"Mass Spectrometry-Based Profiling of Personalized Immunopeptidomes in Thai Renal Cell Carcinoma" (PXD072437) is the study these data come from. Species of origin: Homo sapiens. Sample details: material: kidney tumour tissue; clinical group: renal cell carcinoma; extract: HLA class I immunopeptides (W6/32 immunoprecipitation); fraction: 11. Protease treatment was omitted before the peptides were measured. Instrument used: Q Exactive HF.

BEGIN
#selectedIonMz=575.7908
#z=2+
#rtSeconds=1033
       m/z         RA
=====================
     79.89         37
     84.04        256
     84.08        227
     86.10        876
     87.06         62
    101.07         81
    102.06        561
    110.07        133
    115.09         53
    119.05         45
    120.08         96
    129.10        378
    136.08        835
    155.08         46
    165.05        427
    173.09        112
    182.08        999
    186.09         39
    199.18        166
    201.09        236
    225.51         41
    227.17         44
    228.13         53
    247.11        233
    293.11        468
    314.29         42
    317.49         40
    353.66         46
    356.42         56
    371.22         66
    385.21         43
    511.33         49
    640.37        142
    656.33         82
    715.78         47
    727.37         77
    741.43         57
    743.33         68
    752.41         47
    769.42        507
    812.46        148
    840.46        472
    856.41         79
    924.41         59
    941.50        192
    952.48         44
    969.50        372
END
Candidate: ILRQEEAEY, 99%
Calculated mass: 1149.5666 Da; Mass error: +0.4 ppm; Bond coverage: 6 of 8; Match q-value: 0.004; Protein match: Adapter molecule crk (CRK, P46108); Residues: 128-136
Matched peaks: y1 (182.08); y7 (924.41); b2 (227.17); b4 (511.33); b5 (640.37); b6 (769.42); b6(2+) (385.21); b7 (840.46); b8 (969.50); y2-H2O (293.11); a2 (199.18); a6 (741.43); a7 (812.46); a8 (941.50); EA-CO internal (173.09); EA internal (201.09); imm(E-H2O) (84.04); imm(L/I) (86.10); imm(Q) (101.07); imm(E) (102.06); imm(Y) (136.08)